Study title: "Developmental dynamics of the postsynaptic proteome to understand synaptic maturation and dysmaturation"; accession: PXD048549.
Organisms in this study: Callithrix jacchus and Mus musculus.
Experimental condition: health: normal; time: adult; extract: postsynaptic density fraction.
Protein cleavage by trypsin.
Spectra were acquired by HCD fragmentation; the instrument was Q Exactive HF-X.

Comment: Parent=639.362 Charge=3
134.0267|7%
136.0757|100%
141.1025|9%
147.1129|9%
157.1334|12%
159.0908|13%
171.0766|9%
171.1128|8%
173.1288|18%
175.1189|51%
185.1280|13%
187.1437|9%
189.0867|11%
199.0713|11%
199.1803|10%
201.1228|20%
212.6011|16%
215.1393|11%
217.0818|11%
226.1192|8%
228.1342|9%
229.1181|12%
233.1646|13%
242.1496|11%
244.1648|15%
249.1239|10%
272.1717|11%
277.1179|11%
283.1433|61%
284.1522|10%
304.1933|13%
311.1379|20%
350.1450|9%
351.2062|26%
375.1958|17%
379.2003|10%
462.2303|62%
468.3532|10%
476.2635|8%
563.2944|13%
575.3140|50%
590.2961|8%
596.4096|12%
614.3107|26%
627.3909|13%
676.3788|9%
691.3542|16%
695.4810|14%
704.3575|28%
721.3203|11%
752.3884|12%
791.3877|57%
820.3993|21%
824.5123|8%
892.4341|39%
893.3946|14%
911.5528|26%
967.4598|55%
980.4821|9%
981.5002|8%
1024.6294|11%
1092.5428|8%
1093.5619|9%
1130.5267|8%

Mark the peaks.
y1 175.1189
y3 375.1958
y4 462.2303
y5 575.3140
y6 704.3575
y7 791.3877
y8 892.4341
y10 1092.5428
b4 468.3532
b5 596.4096
b6 695.4810
b7 824.5123
b8 911.5528
b9 1024.6294

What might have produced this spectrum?
KLLLQVESLTSELSAER - 0.99

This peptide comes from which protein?
Myosin heavy chain 14 (MYH14, A0A2R8M2K5, Callithrix jacchus), residues 1819 to 1835.

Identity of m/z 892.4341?
m/z 892.4341 = y8; the last 8 residues (TSELSAER), charge 1+.

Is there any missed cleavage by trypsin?
Missed cleavages: 1; C-terminal to K1.